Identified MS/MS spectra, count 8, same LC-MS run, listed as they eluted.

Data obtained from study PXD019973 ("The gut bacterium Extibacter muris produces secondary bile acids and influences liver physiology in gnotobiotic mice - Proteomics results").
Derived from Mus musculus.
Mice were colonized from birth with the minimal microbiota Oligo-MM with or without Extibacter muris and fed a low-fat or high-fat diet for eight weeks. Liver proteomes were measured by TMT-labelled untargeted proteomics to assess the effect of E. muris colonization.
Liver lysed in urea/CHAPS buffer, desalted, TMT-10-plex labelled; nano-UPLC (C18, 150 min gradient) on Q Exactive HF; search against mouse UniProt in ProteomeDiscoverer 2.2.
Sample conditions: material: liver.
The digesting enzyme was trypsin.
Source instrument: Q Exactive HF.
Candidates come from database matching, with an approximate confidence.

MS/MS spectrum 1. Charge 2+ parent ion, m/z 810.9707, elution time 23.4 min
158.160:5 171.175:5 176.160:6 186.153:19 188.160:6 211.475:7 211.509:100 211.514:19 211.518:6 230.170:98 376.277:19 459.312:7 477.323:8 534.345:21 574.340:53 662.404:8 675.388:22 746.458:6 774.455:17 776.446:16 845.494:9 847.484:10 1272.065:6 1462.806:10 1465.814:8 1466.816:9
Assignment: K[+229.1629]TDTVANQGTK[+229.1629]
P(correct): 0.95
Runners-up: [+229.1629]-KTDTVANQGTK[+229.1629] (0.05)
Modifications: a TMT 6/10/11-plex tag on K1 and a TMT 6/10/11-plex tag on K11 | Elemental formula: C63[13C]8H123N17[15N]2O23 | Matched intensity: 59% | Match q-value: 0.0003
What each peak is under the best match: tag ion 230.170; y1 376.277; b2 459.312; y2 477.323; y3 534.345; b3 574.340; y4 662.404; b4 675.388; a5 746.458; b5 774.455; y5 776.446; b6 845.494; y6 847.484

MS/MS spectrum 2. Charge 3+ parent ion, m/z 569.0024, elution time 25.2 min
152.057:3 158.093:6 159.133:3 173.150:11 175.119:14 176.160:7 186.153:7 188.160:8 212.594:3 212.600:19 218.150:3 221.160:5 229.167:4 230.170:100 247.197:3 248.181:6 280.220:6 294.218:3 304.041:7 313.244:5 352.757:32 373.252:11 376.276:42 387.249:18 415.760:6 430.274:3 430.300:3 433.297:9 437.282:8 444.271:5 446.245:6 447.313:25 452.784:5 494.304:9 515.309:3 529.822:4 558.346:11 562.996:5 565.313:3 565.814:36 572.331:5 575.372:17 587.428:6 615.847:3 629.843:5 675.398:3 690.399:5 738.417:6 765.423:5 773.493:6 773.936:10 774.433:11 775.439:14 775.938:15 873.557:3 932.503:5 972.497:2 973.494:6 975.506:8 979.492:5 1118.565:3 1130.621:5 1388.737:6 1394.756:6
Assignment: [+229.1629]-K[+229.1629]GEGGQN[+0.9840]QAK[+229.1629]
P(correct): 0.99
Modifications: a TMT 6/10/11-plex tag on the N-terminus, a TMT 6/10/11-plex tag on K1, deamidation on N7 and a TMT 6/10/11-plex tag on K10 | Elemental formula: C64[13C]12H128N17[15N]3O23 | Matched intensity: 48%
What each peak is: tag ion 230.170; b1^2 294.218; y1 376.276; b3^2 387.249; b4^2 415.760; b5^2 444.271; y2 447.313; y3-17 558.346; parent-18^3 562.996; b7^2 565.814; y3 575.372; b1 587.428; b8^2 629.843; y4 690.399; b3 773.493; y7 932.503; y9 1118.565; b7 1130.621

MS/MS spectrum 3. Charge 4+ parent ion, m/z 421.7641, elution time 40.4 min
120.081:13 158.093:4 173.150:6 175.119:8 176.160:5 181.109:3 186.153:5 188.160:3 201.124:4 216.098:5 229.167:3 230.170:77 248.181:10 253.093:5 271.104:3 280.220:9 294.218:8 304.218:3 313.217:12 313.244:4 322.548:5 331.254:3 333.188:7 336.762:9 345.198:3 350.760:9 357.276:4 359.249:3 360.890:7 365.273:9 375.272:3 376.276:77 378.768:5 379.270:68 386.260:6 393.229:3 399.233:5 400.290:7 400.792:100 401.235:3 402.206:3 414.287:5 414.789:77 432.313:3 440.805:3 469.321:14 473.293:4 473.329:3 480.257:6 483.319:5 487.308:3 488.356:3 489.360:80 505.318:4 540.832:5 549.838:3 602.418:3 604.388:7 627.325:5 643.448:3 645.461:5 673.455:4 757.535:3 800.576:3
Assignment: [+229.1629]-K[+229.1629]LGAHDN[+0.9840]LK[+229.1629]
P(correct): 0.99
Modifications: a TMT 6/10/11-plex tag on the N-terminus, a TMT 6/10/11-plex tag on K1, deamidation on N7 and a TMT 6/10/11-plex tag on K9 | Elemental formula: C67[13C]12H133N16[15N]3O20 | Matched intensity: 56% | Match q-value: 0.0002
What each peak is: tag ion 230.170; internal-HD 253.093; b1^2 294.218; b5^3 322.548; b2^2 350.760; y1-17 359.249; b6^3 360.890; y1 376.276; b3^2 379.270; b7^3 399.233; b4^2 414.789; b5^2 483.319; y2 489.360; b6^2 540.832; y3 604.388; b3 757.535

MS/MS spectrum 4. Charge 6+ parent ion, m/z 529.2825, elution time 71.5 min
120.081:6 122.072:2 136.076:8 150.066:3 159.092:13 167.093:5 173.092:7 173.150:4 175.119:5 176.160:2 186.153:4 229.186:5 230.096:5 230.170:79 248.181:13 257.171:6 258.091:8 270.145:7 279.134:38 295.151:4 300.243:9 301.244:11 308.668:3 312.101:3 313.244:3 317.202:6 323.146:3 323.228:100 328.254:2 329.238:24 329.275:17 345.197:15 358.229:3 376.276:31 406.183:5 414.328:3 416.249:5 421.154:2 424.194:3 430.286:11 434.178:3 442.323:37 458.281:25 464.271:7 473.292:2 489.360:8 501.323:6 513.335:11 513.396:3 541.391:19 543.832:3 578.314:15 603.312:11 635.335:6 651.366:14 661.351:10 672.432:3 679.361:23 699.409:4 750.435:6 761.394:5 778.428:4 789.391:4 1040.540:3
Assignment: [+229.1629]-VLVMEGAGHPC[+57.0215]YLDK[+229.1629]PDEWHK[+229.1629] selected as M+2
P(correct): 0.90
Modifications: a TMT 6/10/11-plex tag on the N-terminus, carbamidomethylation on C11, a TMT 6/10/11-plex tag on K15 and a TMT 6/10/11-plex tag on K21 | Elemental formula: C135[13C]12H225N32[15N]3O38S2 | Matched intensity: 36% | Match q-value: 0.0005
What each peak is: Imm-Y 136.076; Imm-W 159.092; tag ion 230.170; y2^2 257.171; a1 301.244; internal-GAGH 323.146; b1 329.238; y1 376.276; a2 414.328; internal-PC[+57.0215]Y 421.154; b2 442.323; y2 513.335; a3 513.396; b3 541.391; b4 672.432; y3 699.409; y6 1040.540

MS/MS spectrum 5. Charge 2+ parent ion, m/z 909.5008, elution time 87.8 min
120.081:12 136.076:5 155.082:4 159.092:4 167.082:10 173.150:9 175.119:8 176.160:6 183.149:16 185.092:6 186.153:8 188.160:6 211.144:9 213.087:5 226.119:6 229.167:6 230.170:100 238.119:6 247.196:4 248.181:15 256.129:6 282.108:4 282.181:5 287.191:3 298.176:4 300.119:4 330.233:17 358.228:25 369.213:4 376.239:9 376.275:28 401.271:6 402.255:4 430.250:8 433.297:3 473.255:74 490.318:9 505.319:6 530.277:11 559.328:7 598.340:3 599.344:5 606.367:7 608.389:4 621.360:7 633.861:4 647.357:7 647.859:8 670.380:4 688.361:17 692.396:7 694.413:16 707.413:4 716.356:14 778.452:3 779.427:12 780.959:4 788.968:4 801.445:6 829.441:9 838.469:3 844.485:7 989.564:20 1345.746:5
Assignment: [+229.1629]-QN[+0.9840]GWLPISAMNK[+229.1629]
P(correct): 0.99
Modifications: a TMT 6/10/11-plex tag on the N-terminus, deamidation on N2 and a TMT 6/10/11-plex tag on K12 | Elemental formula: C76[13C]8H134N18[15N]2O22S | Matched intensity: 56% | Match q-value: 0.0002
What each peak is: Imm-W 159.092; tag ion 230.170; internal-PIS 298.176; a1 330.233; b1 358.228; internal-PISA 369.213; y1 376.275; b2 473.255; y2 490.318; b3 530.277; y3 621.360; a4 688.361; y4 692.396; b4 716.356; y5 779.427; a5 801.445; b5 829.441; y7 989.564; y10 1345.746

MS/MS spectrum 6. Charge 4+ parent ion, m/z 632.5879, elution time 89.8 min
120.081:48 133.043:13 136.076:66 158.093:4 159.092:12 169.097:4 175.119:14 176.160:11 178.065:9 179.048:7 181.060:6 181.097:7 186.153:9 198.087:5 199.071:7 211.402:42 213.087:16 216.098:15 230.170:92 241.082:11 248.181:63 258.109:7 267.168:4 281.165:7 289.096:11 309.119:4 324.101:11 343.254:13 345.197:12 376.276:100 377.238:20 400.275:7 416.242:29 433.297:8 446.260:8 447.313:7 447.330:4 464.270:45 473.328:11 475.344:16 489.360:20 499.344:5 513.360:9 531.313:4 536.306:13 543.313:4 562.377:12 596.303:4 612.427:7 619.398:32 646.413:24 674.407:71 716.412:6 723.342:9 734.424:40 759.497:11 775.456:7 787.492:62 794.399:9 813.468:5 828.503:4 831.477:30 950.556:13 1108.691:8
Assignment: [+229.1629]-FSPLLYC[+57.0215]QSQELPN[+0.9840]GSVK[+229.1629] selected as M+1
P(correct): 0.90
Modifications: a TMT 6/10/11-plex tag on the N-terminus, carbamidomethylation on C7, deamidation on N14 and a TMT 6/10/11-plex tag on K18 | Elemental formula: C108[13C]8H182N24[15N]2O34S | Matched intensity: 68%
What each peak is: Imm-F 120.081; Imm-C(cam) 133.043; Imm-Y 136.076; internal-QS-18 198.087; internal-PN[+0.9840] 213.087; internal-QS 216.098; tag ion 230.170; internal-QE 258.109; internal-C[+57.0215]Q 289.096; internal-YC[+57.0215] 324.101; y1 376.276; b1 377.238; y6^2 416.242; b2-18 446.260; b2 464.270; y2 475.344; b3-18 543.313; y3 562.377; y4 619.398; a4 646.413; b4 674.407; y5-18 716.412; y5 734.424; a5 759.497; b5 787.492; y6-18 813.468; y6 831.477; b6 950.556

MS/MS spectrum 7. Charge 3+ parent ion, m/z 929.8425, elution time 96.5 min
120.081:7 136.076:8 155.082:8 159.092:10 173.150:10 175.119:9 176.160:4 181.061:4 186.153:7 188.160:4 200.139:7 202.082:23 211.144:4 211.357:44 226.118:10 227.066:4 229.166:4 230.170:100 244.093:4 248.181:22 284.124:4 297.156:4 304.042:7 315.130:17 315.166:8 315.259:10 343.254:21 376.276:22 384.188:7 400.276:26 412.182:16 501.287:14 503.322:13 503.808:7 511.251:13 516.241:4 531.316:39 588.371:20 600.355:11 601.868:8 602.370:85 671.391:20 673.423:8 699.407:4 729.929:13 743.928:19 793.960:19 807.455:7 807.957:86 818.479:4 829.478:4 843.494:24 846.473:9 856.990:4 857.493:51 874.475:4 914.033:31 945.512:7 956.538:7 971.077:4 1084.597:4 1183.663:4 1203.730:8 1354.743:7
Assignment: [+229.1629]-LGMPAFK[+229.1629]PGEQVLLSNSNLQDA
P(correct): 0.90
Modifications: a TMT 6/10/11-plex tag on the N-terminus and a TMT 6/10/11-plex tag on K7 | Elemental formula: C118[13C]8H205N29[15N]2O37S | Matched intensity: 62% | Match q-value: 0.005
What each peak is: Imm-F 120.081; internal-PG 155.082; internal-SN 202.082; tag ion 230.170; internal-QD 244.093; internal-PGE 284.124; internal-LSN-18 297.156; y3-18 315.130; internal-LSN 315.166; a1 315.259; b1 343.254; b2 400.276; internal-PGEQ 412.182; a3 503.322; internal-PGEQV 511.251; b3 531.316; b7^2 602.370; internal-PAFK[+229.1629] 673.423; b5 699.407; b10^2 743.928; b11^2 807.957; a6 818.479; b6 846.473; b12^2 857.493; b13^2 914.033; b7 1203.730

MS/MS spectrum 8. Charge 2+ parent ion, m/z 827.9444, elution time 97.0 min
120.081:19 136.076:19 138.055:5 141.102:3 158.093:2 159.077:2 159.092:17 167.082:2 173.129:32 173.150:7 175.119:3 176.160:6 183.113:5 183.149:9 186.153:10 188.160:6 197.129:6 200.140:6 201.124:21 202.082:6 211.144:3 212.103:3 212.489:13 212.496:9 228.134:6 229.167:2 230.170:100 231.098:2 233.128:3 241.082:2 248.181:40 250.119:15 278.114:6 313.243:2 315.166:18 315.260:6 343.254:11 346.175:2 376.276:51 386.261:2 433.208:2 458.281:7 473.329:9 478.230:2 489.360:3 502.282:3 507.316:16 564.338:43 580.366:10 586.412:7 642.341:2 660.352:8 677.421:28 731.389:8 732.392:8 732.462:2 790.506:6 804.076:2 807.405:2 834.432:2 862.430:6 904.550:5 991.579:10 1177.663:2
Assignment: SLNYWSNLLGMK[+229.1629]
P(correct): 0.99
Modifications: a TMT 6/10/11-plex tag on K12 | Elemental formula: C73[13C]4H120N17[15N]O20S | Matched intensity: 61% | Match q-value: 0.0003
What each peak is: Imm-Y 136.076; Imm-W 159.092; a2 173.129; b2-18 183.113; internal-LN-28 200.140; b2 201.124; internal-SN 202.082; internal-LN 228.134; tag ion 230.170; internal-NY-28 250.119; internal-NY 278.114; b3 315.166; y1 376.276; b4 478.230; y2 507.316; y3 564.338; y4 677.421; y5 790.506; y6 904.550; y7 991.579; y8 1177.663